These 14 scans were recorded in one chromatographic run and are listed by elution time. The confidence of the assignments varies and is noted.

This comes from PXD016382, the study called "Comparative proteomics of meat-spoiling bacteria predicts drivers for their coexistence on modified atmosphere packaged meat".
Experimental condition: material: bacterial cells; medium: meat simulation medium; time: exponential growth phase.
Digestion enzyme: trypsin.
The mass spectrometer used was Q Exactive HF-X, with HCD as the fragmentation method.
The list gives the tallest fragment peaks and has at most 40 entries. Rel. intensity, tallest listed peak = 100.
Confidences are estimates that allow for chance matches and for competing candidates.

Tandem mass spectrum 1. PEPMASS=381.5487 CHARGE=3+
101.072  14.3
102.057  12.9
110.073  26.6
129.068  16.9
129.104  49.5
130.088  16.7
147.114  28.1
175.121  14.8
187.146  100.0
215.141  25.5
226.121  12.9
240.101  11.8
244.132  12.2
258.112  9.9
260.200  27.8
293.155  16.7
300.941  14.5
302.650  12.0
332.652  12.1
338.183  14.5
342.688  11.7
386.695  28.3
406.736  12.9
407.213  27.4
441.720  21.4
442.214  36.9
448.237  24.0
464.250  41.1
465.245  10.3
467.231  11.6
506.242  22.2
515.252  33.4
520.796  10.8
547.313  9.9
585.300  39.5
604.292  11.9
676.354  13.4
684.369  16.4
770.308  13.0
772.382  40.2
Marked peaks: 110.073: H immonium, 175.121: y1, 187.146: a2, 215.141: b2, 293.155: y5(2+), 342.688: y6(2+), 406.736: y7(2+), 448.237: y4, 464.250: y8(2+), 520.796: y9(2+), 585.300: y5, 684.369: y6
Rank 1: TIDKVHAAMR via the M+1 peak (prob. 0.99)
Elemental formula: C48H84N16O14S | Matched intensity: 38% | Bonds covered: 7 of 9

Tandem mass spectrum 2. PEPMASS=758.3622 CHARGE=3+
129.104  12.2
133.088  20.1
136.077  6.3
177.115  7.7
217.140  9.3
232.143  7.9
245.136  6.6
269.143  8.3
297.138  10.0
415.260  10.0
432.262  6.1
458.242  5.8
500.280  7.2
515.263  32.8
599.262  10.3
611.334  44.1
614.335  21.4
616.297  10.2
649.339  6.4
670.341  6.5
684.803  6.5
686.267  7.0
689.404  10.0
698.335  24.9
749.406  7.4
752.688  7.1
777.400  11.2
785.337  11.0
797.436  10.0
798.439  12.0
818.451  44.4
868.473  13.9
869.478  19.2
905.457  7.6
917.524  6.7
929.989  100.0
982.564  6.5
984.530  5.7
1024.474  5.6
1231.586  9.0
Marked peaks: 136.077: Y immonium, 232.143: y2, 297.138: b2-H2O, 458.242: y4, 515.263: y5, 614.335: y6, 616.297: y11(2+), 684.803: b11(2+), 686.267: b5, 752.688: prec-NH3(3+), 777.400: y7, 785.337: b6, 905.457: y8, 1024.474: b8-H2O, 1231.586: y11
Rank 1: QWME(-h2o)EVKEPNDQYVGPEGR (prob. 0.30) or QWMEE(-h2o)VKEPNDQYVGPEGR (prob. 0.30) or QWMEEVKE(-h2o)PNDQYVGPEGR (prob. 0.25)

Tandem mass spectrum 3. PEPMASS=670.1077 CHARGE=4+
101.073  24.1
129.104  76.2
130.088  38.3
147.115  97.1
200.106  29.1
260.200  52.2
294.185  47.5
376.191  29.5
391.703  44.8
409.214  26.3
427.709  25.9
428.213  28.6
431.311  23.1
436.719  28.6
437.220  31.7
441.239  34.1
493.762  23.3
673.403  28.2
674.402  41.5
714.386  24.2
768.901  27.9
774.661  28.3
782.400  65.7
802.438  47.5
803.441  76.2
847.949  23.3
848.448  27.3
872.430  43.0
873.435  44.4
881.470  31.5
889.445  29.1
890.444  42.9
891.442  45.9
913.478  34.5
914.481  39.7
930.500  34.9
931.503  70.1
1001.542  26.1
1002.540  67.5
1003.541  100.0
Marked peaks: 101.073: Q immonium, 129.104: y1-H2O, 130.088: y1-NH3, 147.115: y1, 260.200: y2, 391.703: b8(2+), 441.239: b9(2+), 782.400: b8, 847.949: y16(2+), 848.448: y16(2+) M+1, 881.470: b9
Rank 1: TGQRPGANVTGTSGDSPLEQHLNVIK via the M+1 peak (prob. 0.60)

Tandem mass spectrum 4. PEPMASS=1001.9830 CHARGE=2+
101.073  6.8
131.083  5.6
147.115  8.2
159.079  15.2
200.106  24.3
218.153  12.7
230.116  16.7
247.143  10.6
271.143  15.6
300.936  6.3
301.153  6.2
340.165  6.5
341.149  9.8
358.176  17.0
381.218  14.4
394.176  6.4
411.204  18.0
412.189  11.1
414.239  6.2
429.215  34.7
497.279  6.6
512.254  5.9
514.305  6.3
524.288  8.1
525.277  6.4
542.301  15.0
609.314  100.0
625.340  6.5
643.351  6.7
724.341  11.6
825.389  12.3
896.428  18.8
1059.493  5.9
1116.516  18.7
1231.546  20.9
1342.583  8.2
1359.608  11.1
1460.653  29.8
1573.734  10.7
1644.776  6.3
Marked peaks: 101.073: Q immonium, 131.083: a2, 147.115: y1, 159.079: b2, 200.106: int. AQ, 218.153: y2, 230.116: b3, 271.143: int. AAQ, 340.165: b4-H2O, 341.149: b4-NH3, 358.176: b4, 381.218: y3, 411.204: b5-H2O, 412.189: b5-NH3, 414.239: int. QALT, 429.215: b5, 514.305: a6, 524.288: b6-H2O, 525.277: b6-NH3, 542.301: b6, 609.314: y5, 625.340: b7-H2O, 643.351: b7, 724.341: y6, 825.389: y7, 896.428: y8, 1059.493: y9, 1116.516: y10, 1231.546: y11, 1342.583: y12-NH3, 1359.608: y12, 1460.653: y13, 1573.734: y14, 1644.776: y15
Rank 1: SAAQALTQDGYATDPMYAK via the M+1 peak (prob. 0.99)
Elemental formula: C86H132N22O31S | Matched intensity: 93% | Bonds covered: 16 of 18

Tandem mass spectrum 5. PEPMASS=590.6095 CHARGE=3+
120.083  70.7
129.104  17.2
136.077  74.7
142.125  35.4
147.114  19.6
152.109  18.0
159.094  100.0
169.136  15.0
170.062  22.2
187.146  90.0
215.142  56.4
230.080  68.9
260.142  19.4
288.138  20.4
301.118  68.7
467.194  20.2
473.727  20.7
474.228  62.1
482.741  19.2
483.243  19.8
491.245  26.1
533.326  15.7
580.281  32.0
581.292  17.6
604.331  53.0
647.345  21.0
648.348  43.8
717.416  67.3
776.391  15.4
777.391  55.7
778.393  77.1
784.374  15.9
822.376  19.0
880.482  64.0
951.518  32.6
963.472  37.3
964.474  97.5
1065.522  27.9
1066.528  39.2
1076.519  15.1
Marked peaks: 120.083: F immonium, 129.104: y1-H2O, 136.077: Y immonium, 147.114: y1, 467.194: b4, 474.228: b8(2+), 580.281: b5, 784.374: b7, 822.376: y7
Rank 1: HVDDIFGYDETMAQK via the M+1 peak (prob. 0.80)

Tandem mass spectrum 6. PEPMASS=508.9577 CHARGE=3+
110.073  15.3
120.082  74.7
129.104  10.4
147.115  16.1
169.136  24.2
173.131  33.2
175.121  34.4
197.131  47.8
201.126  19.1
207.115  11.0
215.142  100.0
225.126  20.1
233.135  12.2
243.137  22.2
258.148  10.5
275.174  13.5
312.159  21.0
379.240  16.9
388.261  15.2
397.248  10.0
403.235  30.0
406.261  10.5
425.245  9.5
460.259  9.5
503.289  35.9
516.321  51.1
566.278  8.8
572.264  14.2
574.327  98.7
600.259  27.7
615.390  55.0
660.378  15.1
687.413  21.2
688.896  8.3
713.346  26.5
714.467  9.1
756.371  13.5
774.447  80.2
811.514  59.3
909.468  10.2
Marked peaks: 110.073: H immonium, 120.082: F immonium, 175.121: y1, 207.115: a2, 403.235: y3, 406.261: y7(2+), 516.321: y4, 572.264: a5, 600.259: b5, 615.390: y5, 688.896: y12(2+), 713.346: b6, 714.467: y6, 811.514: y7, 909.468: b8
Rank 1: FSNNHIPVVLIDR via the M+1 peak (prob. 0.99)
Elemental formula: C69H110N20O19 | Matched intensity: 39% | Bonds covered: 8 of 12

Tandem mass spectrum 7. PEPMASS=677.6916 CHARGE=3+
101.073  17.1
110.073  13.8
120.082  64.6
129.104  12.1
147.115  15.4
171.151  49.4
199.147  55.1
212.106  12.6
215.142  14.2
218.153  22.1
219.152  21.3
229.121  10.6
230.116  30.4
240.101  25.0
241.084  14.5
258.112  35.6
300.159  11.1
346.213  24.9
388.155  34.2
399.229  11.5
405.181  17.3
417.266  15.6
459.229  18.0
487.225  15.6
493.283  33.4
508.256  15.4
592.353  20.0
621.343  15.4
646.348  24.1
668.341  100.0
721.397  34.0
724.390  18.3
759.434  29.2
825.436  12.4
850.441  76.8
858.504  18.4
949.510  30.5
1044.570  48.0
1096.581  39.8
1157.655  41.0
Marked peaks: 110.073: H immonium, 508.256: b4, 621.343: b5, 724.390: y7, 825.436: y8
Rank 1: HQIELQDTQLTPVHLAGM (prob. 0.60)

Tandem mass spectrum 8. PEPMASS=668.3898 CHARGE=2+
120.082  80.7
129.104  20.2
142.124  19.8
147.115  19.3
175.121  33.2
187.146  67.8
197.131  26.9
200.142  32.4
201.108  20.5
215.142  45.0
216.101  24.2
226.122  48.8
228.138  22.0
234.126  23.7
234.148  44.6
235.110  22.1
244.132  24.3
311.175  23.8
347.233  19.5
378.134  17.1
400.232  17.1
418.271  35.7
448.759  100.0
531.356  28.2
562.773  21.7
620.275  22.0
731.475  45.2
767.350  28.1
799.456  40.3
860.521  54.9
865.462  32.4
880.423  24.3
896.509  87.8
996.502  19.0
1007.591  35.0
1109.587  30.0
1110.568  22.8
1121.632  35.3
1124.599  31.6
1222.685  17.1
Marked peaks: none
Rank 1: no confident match

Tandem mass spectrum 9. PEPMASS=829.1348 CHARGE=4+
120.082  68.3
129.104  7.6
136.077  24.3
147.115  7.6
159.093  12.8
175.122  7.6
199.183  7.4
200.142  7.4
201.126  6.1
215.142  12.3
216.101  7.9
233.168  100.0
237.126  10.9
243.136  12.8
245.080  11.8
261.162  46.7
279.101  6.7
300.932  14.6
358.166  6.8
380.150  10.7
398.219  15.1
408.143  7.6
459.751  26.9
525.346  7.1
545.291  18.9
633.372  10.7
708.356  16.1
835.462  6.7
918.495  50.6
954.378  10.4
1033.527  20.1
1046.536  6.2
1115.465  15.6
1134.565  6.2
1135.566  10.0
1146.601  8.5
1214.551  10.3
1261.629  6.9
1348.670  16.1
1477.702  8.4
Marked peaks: 120.082: F immonium, 129.104: y1-H2O, 136.077: Y immonium, 147.115: y1, 201.126: int. VT, 215.142: int. EL-CO, 233.168: a2, 243.136: int. EL, 245.080: int. DE, 261.162: b2, 279.101: int. YD, 358.166: int. DEL, 380.150: int. TYD, 398.219: y3, 408.143: int. YDE, 459.751: y7(2+), 545.291: y4, 708.356: y5, 918.495: y7, 1033.527: y8, 1115.465: b11, 1146.601: y9, 1214.551: b12, 1261.629: y10, 1348.670: y11, 1477.702: y12
Rank 1: FIAGNHDMGN(deam)GVTYDELESDIDPLYFHNK via the M+1 peak (prob. 0.75) or FIAGN(deam)HDMGNGVTYDELESDIDPLYFHNK via the M+1 peak (prob. 0.15)

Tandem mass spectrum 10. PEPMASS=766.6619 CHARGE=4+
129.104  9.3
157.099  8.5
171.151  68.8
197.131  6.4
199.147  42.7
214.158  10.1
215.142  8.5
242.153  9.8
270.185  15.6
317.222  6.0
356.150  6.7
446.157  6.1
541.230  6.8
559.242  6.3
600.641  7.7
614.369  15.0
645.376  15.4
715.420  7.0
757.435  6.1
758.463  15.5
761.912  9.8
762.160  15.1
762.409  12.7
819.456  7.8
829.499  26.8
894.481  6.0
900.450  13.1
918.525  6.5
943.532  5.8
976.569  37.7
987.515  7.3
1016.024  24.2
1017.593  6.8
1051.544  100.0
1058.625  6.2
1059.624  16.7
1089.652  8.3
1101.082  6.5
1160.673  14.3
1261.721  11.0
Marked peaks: 214.158: a2, 242.153: b2, 356.150: int. PEE, 600.641: y16(3+), 614.369: y5, 715.420: y6, 761.912: prec-H2O(4+), 762.160: prec-NH3(4+), 762.409: prec-NH3(4+) M+1, 900.450: y16(2+), 943.532: y8, 1051.544: b19-H2O(2+)
Rank 1: QLLQDLGREPLPEEIGAEMDLTPDKVR via the M+1 peak (prob. 0.60)

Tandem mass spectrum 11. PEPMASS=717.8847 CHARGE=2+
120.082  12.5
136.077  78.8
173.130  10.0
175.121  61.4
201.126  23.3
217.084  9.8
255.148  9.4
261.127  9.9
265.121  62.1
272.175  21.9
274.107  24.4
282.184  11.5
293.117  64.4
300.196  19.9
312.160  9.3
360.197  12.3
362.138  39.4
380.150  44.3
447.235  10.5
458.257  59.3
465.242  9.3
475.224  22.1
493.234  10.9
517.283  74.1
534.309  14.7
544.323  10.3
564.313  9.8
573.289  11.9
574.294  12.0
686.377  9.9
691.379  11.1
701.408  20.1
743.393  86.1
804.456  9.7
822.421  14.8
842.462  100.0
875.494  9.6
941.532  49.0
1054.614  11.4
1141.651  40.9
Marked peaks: 136.077: Y immonium, 173.130: int. SL-CO, 175.121: y1, 201.126: int. SL, 217.084: int. ES, 255.148: y2-NH3, 265.121: a2, 272.175: y2, 282.184: int. SLV-H2O, 293.117: b2, 300.196: int. SLV, 362.138: b3-H2O, 380.150: b3, 458.257: y3, 465.242: a4, 475.224: b4-H2O, 493.234: b4, 573.289: y4, 574.294: b5-H2O, 686.377: y5, 691.379: b6, 743.393: y6, 842.462: y7, 941.532: y8, 1054.614: y9, 1141.651: y10
Rank 1: YESLVVGIDWPR via the M+1 peak (prob. 0.99)
Elemental formula: C67H100N16O19 | Matched intensity: 79% | Bonds covered: 10 of 11

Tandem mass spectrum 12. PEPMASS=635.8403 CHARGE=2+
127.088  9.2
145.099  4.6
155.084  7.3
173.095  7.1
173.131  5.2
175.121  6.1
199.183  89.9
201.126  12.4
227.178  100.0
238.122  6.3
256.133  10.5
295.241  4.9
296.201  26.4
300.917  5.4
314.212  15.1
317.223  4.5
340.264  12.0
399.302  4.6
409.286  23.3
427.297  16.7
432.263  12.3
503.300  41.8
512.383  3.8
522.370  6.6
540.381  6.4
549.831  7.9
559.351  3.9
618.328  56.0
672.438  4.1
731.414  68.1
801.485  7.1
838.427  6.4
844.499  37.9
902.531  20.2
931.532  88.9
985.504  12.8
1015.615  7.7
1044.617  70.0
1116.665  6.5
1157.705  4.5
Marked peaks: 145.099: a2, 155.084: b2-H2O, 173.095: b2, 175.121: y1, 838.427: y6, 985.504: y7
Rank 1: TAIFNW(diox)LFAR (prob. 0.35)

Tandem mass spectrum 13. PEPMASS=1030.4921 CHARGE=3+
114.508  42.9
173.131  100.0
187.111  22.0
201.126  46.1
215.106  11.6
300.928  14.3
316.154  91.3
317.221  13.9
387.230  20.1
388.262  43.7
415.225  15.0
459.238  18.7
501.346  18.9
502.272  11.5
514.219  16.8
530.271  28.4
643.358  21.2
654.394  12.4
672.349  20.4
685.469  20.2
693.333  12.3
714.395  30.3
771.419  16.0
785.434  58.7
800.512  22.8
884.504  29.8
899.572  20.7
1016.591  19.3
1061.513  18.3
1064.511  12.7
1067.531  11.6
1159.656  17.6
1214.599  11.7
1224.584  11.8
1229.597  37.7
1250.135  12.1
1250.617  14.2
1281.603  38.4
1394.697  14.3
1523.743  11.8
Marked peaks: 173.131: a2, 201.126: b2, 316.154: b3, 387.230: a4, 415.225: b4, 693.333: int. PVFDYA, 1061.513: y9, 1224.584: y10, 1229.597: y21(2+), 1281.603: y11, 1394.697: y12, 1523.743: y13
Rank 1: TVDVSEPVFDYALEELGYTENNTHFAK via the M+1 peak (prob. 0.90)
Elemental formula: C139H202N32O48 | Matched intensity: 41% | Bonds covered: 9 of 26

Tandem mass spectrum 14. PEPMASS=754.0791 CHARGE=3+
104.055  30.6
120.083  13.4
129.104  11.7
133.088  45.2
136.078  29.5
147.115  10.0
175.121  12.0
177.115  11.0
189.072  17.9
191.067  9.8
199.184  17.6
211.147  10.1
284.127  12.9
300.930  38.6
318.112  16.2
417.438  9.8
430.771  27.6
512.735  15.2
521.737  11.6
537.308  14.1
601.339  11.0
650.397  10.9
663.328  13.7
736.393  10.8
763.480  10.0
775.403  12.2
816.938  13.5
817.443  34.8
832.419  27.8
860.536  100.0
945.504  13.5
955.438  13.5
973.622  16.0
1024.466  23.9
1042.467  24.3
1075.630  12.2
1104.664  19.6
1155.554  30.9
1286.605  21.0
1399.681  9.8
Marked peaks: 104.055: M immonium, 129.104: y1-H2O, 136.078: Y immonium, 147.115: y1, 211.147: int. LP, 430.771: y7(2+), 512.735: b8-H2O(2+), 521.737: b8(2+), 537.308: y4, 601.339: int. PLINY, 650.397: y5, 663.328: b5, 763.480: y6, 860.536: y7, 955.438: b7, 973.622: y8, 1024.466: b8-H2O, 1042.467: b8, 1104.664: y9, 1155.554: b9, 1286.605: b10, 1399.681: b11
Rank 1: TRYNQYESIMLPLINYLK via the M+1 peak (prob. 0.99)
Elemental formula: C104H163N25O29S | Matched intensity: 59% | Bonds covered: 10 of 17